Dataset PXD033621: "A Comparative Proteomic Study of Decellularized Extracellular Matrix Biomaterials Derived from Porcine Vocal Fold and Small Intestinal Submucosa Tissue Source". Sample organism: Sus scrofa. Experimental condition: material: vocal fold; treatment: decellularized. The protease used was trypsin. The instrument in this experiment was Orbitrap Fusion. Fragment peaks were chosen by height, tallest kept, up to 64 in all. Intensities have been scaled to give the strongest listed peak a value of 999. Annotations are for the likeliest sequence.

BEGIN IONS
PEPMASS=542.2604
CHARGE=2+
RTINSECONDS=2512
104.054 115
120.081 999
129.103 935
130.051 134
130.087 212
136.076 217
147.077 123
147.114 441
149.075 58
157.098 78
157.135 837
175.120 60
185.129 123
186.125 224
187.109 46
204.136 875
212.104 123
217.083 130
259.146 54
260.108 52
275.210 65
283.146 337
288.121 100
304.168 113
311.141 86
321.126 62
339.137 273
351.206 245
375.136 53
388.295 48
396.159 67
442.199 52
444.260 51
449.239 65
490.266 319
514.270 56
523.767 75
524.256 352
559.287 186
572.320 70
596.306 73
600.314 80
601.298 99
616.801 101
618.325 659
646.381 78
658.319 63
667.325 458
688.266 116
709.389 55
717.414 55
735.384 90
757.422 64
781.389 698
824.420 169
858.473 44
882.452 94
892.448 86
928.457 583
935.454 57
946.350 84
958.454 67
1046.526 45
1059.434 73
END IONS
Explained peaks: [(104.05, "imm M"), (120.08, "imm F"), (129.10, "y1-H2O"), (130.09, "y1-NH3"), (147.11, "y1"), (260.11, "b2"), (375.14, "b3"), (449.24, "y4"), (596.31, "y5"), (709.39, "y6"), (824.42, "y7"), (935.45, "y8-NH3")]
Possible identities:
- MQDLFSTNK | 0.99
Modifications: none; Calculated mass: 1082.5066 Da; Precursor error: -0.4 ppm; Bonds covered: 5 of 8; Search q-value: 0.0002; Order taken from the database: M1-Q2, S6-N8